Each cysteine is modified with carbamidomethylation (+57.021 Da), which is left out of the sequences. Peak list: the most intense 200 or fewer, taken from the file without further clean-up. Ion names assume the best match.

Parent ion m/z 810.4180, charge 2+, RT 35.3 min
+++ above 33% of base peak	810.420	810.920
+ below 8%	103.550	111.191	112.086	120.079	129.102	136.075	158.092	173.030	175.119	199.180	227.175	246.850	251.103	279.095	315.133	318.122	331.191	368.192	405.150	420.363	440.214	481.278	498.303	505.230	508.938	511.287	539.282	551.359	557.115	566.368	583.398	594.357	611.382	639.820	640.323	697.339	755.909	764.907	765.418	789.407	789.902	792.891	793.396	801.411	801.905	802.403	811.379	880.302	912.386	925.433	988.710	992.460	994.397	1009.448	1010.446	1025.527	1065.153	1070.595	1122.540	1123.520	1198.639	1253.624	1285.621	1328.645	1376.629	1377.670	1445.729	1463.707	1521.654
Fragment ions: 175.119: y1, 912.386: y7, 1009.448: y8, 505.230: y8++, 1122.540: y9, 639.820: y10++, 697.339: y11++, 227.175: b2, 498.303: b4, 611.382: b5, 1070.595: b9, 1198.639: b10, 1445.729: b12, 158.092: y1-NH3, 318.122: y2-NH3, 405.150: y3-NH3, 1376.629: y11-NH3, 481.278: b4-NH3, 594.357: b5-NH3, 199.180: a2, 801.411: precursor-H2O++, 801.905: precursor-NH3++, 810.420: precursor++, 112.086: imm. R-NH3, 120.079: imm. F, 640.323: y10++ M+1, 802.403: precursor-NH3++ M+1, 810.920: precursor++ M+1, 1010.446: y8 M+1
Peptide call: LLDRLPSFQQSCR
Certainty: firm, 99%
PTMs: only the fixed ones; Molecular formula: C69H114N22O21S; Calculated mass: 1618.8250 Da; Precursor mass error: -2.2 ppm; Intensity explained: 90%; Cleavages seen: 8 of 12; Precursor neutral mass: 1618.821 Da

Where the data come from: Recorded for this sample: run type: standard. The spectra were recorded with HCD fragmentation. The sample consists of synthetic peptides.